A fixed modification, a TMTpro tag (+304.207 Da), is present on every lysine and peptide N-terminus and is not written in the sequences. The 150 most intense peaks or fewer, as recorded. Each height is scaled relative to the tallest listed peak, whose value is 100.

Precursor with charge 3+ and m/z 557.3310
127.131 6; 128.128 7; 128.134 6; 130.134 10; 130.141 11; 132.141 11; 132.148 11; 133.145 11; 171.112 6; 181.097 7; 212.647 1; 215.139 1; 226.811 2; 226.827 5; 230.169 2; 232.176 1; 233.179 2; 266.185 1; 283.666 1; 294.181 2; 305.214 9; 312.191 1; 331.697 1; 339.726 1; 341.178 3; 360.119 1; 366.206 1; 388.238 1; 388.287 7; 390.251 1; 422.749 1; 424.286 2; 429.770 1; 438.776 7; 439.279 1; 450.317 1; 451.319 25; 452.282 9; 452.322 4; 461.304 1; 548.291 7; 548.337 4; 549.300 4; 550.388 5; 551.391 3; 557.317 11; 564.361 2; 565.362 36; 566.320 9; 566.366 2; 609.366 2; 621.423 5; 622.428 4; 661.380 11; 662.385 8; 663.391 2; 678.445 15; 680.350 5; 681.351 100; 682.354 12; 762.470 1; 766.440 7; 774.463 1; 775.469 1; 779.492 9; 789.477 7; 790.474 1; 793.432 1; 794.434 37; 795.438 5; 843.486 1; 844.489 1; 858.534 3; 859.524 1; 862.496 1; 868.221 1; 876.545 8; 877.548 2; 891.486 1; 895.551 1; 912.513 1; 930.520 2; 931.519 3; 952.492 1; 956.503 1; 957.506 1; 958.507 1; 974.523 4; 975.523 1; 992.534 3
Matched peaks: 127.131: tag reporter, 128.128: tag reporter, 128.134: tag reporter, 130.134: tag reporter, 130.141: tag reporter, 132.141: tag reporter, 132.148: tag reporter, 133.145: tag reporter, 215.139: internal TL, 294.181: internal LPT-H2O, 305.214: tag ion, 312.191: internal LPT, 339.726: y3++, 390.251: y4++, 424.286: a1+, 429.770: y5-H2O++, 438.776: y5++, 439.279: y5++ isotope, 451.319: y1+, 452.282: b1+, 452.322: y1+ isotope, 548.337: y2-NH3+, 565.362: y2+, 566.320: b2+, 566.366: y2+ isotope, 678.445: y3+, 681.351: b3+, 682.354: b3+ isotope, 762.470: y4-NH3+, 766.440: a4+, 779.492: y4+, 794.434: b4+, 795.438: b4+ isotope, 858.534: y5-H2O+, 859.524: y5-NH3+, 876.545: y5+, 877.548: y5+ isotope, 891.486: b5+, 974.523: b6-H2O+, 975.523: b6-H2O+ isotope, 992.534: b6+
Leading candidate: FNDLPTLNK
How sure: very strong
Precursor mass error: +0.9 ppm; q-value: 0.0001; Protein match: 2-oxoadipate dioxygenase/decarboxylase (Bd2420, Q6MKH3); Position in protein: 175-183; Species: Bdellovibrio bacteriovorus; Precursor neutral mass: 1668.971 Da; Residues the ladder does not order: none

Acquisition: Organism: Bdellovibrio bacteriovorus HD100. Recorded for this sample: strain: HD100 and K-12 MG1655; material: cell pellet; genotype: wild type; medium: Ca/HEPES buffer. Digest: trypsin. For these measurements the instrument was Orbitrap Fusion Lumos.